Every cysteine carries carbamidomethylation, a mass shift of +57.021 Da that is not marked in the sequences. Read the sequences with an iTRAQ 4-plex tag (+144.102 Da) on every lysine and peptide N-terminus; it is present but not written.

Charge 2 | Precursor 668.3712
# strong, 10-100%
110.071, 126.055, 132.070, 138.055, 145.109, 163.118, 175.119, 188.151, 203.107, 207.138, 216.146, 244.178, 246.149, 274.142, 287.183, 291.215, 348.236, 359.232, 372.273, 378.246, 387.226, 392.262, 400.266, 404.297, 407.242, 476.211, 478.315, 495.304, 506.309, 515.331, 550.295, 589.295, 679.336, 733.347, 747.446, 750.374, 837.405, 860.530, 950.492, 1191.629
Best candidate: ESDLSGAQIK
Conf.: 0.99
Formula: C51[13C]6H98N14[15N]2O20
Monoisotopic mass: 1334.7285 Da
Mass error: -0.5 ppm
Matched intensity: 30%
Cleavages seen: 5 of 9
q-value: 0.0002
Protein: Lamin-B1 (Lmnb1, P14733)
Residues the ladder does not order: E1-D3, S5-G6, A7-Q8
Interpreted peaks: 291.215 is y1 | 145.109 is intact tag | 476.211 is b3 | 404.297 is y2 | 747.446 is y6 | 860.530 is y7 | 515.331 is y3-NH3 | 589.295 is b4 | 733.347 is b6

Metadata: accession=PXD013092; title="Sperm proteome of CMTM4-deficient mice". The analysed material came from Mus musculus. Sample details: material: sperm; itraq mix: Cmtm4 knockout and wild type. Proteolysis was carried out with trypsin. MS/MS acquired on Q Exactive.